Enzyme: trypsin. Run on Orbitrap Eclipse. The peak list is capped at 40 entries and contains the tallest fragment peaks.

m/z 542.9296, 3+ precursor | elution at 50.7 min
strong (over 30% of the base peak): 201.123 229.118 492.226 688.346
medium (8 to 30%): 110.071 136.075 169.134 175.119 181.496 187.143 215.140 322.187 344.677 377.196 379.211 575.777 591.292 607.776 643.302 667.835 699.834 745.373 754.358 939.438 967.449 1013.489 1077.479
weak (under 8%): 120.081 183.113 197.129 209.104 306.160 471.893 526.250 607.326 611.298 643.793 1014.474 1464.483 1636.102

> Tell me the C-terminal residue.
Arginine [R].

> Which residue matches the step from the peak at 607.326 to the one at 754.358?
The gap equals 147.032 and corresponds to methionine (M) with oxidation, which has a residue mass of 147.035.

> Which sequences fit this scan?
{"DLLAHGM[+15.9949]QGPVDAMR": "confident, 99%"}

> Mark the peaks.
mz,ion
201.12,a2
688.35,y6
492.23,y4
229.12,b2
377.20,y3
699.83,y13++
745.37,y7
344.68,y6++
591.29,y5
607.78,y11++
939.44,b9
175.12,y1
575.78,y11-CH4SO++
667.84,y13-CH4SO++
1013.49,y10-CH4SO
322.19,LAH internal
110.07,Imm-H
643.30,y12++
1077.48,y10
754.36,b7
169.13,PV-CO internal
379.21,LAHG internal
611.30,y12-CH4SO++
607.33,b6
197.13,PV internal
209.10,AH internal
306.16,y2

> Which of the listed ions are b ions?
b2, b6, b7 and b9.

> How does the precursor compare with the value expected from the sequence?
The error is +1.0 ppm relative to the theoretical m/z of 542.9291.

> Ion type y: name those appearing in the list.
y1, y2, y3, y4, y5, y6, y7, y10, y11, y12 and y13.